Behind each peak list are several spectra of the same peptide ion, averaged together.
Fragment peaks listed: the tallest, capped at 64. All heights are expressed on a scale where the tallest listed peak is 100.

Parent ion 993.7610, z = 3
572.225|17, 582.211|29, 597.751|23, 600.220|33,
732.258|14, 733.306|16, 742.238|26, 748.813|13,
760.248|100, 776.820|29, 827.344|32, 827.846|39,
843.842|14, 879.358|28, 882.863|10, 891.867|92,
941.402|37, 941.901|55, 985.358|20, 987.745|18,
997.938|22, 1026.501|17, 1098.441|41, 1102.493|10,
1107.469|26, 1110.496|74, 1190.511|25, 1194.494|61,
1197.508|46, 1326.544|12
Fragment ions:
b6: 760.248
y18²⁺: 891.867
y22²⁺: 1110.496
y12: 1194.494
y19²⁺ 13C: 941.901
b10: 1197.508
b9: 1098.441
y17²⁺ 13C: 827.846
y19²⁺: 941.402
b5: 600.220
y17²⁺: 827.344
y16²⁺: 776.820
b5-H2O: 582.211
y9: 879.358
b6-H2O: 742.238
y11: 1107.469
y23²⁺: 1190.511
y12²⁺: 597.751
y20²⁺: 997.938
b8: 985.358
prec-H2O³⁺: 987.745
a5: 572.225
y15²⁺: 733.306
a6: 732.258
b11: 1326.544
y18-H2O²⁺: 882.863
Sequence: GYESYC[Carbamidomethyl]PQLVETSN[Deamidated]GVSLDDDDGGATTK
How sure: good, 90%
Backbone bonds with an ion: 11 of 27

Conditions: Species sampled: Zea mays. The peptide ions were fragmented by CID.